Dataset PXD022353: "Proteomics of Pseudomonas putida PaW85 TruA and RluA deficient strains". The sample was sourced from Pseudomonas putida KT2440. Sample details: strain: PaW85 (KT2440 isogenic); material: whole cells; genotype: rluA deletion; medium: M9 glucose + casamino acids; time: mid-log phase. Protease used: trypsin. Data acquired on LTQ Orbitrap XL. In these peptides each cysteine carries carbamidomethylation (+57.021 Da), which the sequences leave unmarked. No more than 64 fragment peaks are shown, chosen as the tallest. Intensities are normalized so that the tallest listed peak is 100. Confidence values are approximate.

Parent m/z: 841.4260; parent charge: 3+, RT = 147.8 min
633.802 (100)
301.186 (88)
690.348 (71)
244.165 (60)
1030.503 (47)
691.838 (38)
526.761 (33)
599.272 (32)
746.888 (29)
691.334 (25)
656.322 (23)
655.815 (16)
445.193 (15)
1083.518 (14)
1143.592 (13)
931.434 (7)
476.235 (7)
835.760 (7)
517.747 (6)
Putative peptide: VRSEVNEHTVDLIVEDEGSGIPK [probable, 90%]
Calculated monoisotopic mass: 2521.2660 Da
Intensity explained: 61%
Backbone bonds with an ion: 8 of 22
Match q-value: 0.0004
From protein: histidine kinase (PP_4695, Q88DX3)
Position in protein: 894-916
Observed mass: 2521.256 Da
Order taken from the database: V1-H8, V10-D11, E15-G20, P22-K23
Peak assignments: 244.165 y2, 476.235 b8++, 526.761 b9++, 633.802 b11++, 690.348 b12++, 746.888 b13++, 835.760 prec-NH3+++, 931.434 y9, 1030.503 y10, 1083.518 b20++, 1143.592 y11